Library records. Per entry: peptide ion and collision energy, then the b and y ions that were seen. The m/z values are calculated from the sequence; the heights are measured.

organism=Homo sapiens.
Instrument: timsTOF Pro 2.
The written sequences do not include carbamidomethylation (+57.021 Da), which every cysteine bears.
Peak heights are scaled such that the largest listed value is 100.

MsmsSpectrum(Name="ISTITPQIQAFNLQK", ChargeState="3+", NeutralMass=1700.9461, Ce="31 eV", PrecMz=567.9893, data=[(302.17, 36, "b3"), (388.26, 46, "y3"), (481.28, 28, "y8^2+"), (502.30, 36, "y4"), (516.30, 33, "b5"), (593.83, 52, "y10^2+"), (613.36, 14, "b6"), (644.36, 27, "y11^2+"), (649.37, 38, "y5"), (720.40, 100, "y6"), (741.41, 32, "b7"), (848.46, 24, "y7"), (961.55, 14, "y8"), (1186.66, 30, "y10")])

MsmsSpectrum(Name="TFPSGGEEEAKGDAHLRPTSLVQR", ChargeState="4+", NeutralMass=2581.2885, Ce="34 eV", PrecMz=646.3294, data=[(535.33, 90, "y9^2+"), (603.86, 95, "y10^2+"), (639.38, 60, "y11^2+"), (696.89, 100, "y12^2+"), (725.40, 73, "y13^2+"), (789.45, 76, "y14^2+"), (800.46, 47, "y7"), (824.97, 73, "y15^2+"), (889.49, 86, "y16^2+"), (954.01, 48, "y17^2+"), (1075.55, 64, "y20^2+"), (1119.07, 50, "y21^2+")])

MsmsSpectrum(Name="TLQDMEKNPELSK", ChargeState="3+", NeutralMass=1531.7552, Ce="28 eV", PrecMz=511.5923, data=[(287.17, 20, "y5^2+"), (347.23, 85, "y3"), (458.22, 71, "b4"), (476.27, 40, "y4"), (538.28, 54, "y9^2+"), (573.32, 78, "y5"), (595.79, 100, "y10^2+"), (659.82, 94, "y11^2+"), (687.37, 50, "y6"), (716.36, 84, "y12^2+"), (815.46, 60, "y7"), (944.50, 36, "y8"), (960.45, 62, "b8"), (1075.55, 21, "y9")])

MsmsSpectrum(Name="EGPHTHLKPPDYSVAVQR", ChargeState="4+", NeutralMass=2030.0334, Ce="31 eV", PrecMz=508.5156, data=[(303.18, 30, "y2"), (402.25, 37, "y3"), (473.28, 100, "y4"), (499.26, 24, "b9^2+"), (517.77, 28, "y9^2+"), (522.23, 11, "b5"), (572.35, 42, "y5"), (605.30, 28, "b11^2+"), (630.34, 38, "y11^2+"), (659.29, 17, "b6"), (659.38, 68, "y6"), (755.41, 25, "y13^2+"), (772.37, 39, "b7"), (815.40, 22, "b15^2+"), (822.45, 20, "y7"), (864.94, 27, "b16^2+"), (900.47, 3, "b8")])

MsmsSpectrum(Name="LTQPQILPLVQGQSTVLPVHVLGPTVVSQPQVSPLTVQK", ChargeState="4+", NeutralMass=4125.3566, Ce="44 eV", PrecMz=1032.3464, data=[(275.17, 70, "y2"), (343.20, 69, "b3"), (548.82, 72, "y10^2+"), (681.39, 21, "b6"), (685.42, 60, "y6"), (772.46, 72, "y7"), (794.48, 100, "b7"), (999.58, 56, "y9"), (1004.61, 34, "b9"), (1096.64, 77, "y10"), (1103.68, 24, "b10"), (1231.74, 24, "b11"), (1311.73, 37, "y12"), (1408.33, 67, "b27^2+")])

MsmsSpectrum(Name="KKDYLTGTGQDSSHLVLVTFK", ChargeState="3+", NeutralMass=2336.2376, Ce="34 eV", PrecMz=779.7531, data=[(294.18, 79, "y2"), (395.23, 46, "y3"), (478.80, 24, "y8^2+"), (546.79, 65, "b10^2+"), (607.38, 29, "y5"), (648.37, 41, "b5"), (706.45, 74, "y6"), (749.42, 37, "b6"), (759.86, 80, "b14^2+"), (794.92, 86, "y15^2+"), (806.44, 46, "b7"), (816.40, 80, "b15^2+"), (819.53, 34, "y7"), (845.44, 60, "y16^2+"), (865.94, 85, "b16^2+"), (922.48, 5, "b17^2+"), (956.59, 47, "y8"), (983.52, 15, "y18^2+"), (1041.03, 100, "y19^2+"), (1096.07, 19, "b20^2+"), (1105.08, 51, "y20^2+")])

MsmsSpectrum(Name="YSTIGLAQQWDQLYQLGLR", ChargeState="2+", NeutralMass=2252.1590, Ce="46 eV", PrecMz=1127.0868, data=[(345.22, 65, "y3"), (458.31, 78, "y4"), (465.23, 74, "b4"), (522.26, 89, "b5"), (586.37, 100, "y5"), (635.34, 61, "b6"), (706.38, 86, "b7"), (749.43, 99, "y6"), (834.44, 87, "b8"), (862.51, 74, "y7"), (962.49, 44, "b9"), (990.57, 40, "y8"), (1105.60, 66, "y9"), (1148.57, 72, "b10"), (1291.68, 86, "y10")])

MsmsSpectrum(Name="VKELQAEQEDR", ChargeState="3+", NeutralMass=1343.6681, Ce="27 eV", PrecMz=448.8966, data=[(228.17, 70, "b2"), (290.15, 39, "y2"), (374.17, 73, "y6^2+"), (399.72, 8, "b7^2+"), (419.19, 44, "y3"), (470.30, 42, "b4"), (547.25, 100, "y4"), (559.26, 49, "y9^2+"), (623.31, 51, "y10^2+"), (669.39, 43, "b6"), (676.29, 83, "y5"), (747.33, 47, "y6"), (875.39, 37, "y7"), (926.49, 60, "b8"), (988.47, 29, "y8")])

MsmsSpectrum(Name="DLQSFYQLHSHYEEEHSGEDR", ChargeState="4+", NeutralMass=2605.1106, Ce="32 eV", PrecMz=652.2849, data=[(290.15, 53, "y2"), (350.65, 67, "y6^2+"), (357.18, 69, "b3"), (419.19, 80, "y3"), (444.21, 56, "b4"), (476.21, 11, "y4"), (479.70, 62, "y8^2+"), (563.24, 79, "y5"), (625.75, 100, "y10^2+"), (694.28, 93, "y11^2+"), (700.30, 61, "y6"), (806.32, 98, "y13^2+"), (829.34, 46, "y7"), (862.87, 62, "y14^2+"), (958.39, 73, "y8"), (1008.43, 54, "y16^2+"), (1087.43, 52, "y9"), (1125.48, 37, "y18^2+"), (1250.49, 42, "y10"), (1387.55, 23, "y11")])

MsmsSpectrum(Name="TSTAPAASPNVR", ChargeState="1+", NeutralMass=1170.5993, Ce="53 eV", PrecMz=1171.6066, data=[(485.28, 100, "y4"), (572.32, 83, "y5"), (687.33, 75, "b8"), (882.48, 26, "y9"), (997.49, 56, "b11")])

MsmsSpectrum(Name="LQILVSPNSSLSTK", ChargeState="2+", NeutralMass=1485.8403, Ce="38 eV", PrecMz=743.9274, data=[(242.15, 49, "b2"), (355.23, 61, "b3"), (448.28, 23, "y4"), (468.32, 100, "b4"), (535.31, 28, "y5"), (567.39, 47, "b5"), (622.34, 19, "y6"), (654.42, 20, "b6"), (736.38, 17, "y7"), (751.47, 18, "b7"), (833.44, 74, "y8"), (920.47, 92, "y9"), (1019.54, 57, "y10"), (1132.62, 39, "y11"), (1245.70, 35, "y12")])

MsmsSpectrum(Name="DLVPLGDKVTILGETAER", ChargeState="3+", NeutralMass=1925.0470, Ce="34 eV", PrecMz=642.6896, data=[(328.19, 26, "b3"), (375.20, 24, "y3"), (476.25, 20, "y4"), (495.27, 29, "y9^2+"), (605.29, 20, "y5"), (662.31, 100, "y6"), (666.36, 36, "y12^2+"), (751.41, 32, "y14^2+"), (775.39, 42, "y7"), (799.94, 85, "y15^2+"), (838.47, 15, "b8"), (888.48, 24, "y8"), (989.53, 25, "y9"), (1038.58, 26, "b10"), (1088.59, 27, "y10"), (1151.67, 24, "b11"), (1264.75, 18, "b12")])

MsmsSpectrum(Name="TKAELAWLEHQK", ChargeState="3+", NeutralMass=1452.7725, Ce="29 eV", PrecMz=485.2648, data=[(230.15, 71, "b2"), (275.17, 47, "y2"), (301.19, 25, "b3"), (327.68, 43, "y5^2+"), (412.23, 31, "y3"), (420.72, 70, "y6^2+"), (430.23, 28, "b4"), (512.78, 62, "y8^2+"), (541.27, 80, "y4"), (543.31, 34, "b5"), (577.30, 37, "y9^2+"), (612.82, 35, "y10^2+"), (614.35, 35, "b6"), (654.34, 64, "b11^2+"), (654.36, 100, "y5"), (676.87, 57, "y11^2+"), (800.43, 76, "b7"), (840.44, 27, "y6"), (911.47, 27, "y7"), (1024.56, 36, "y8")])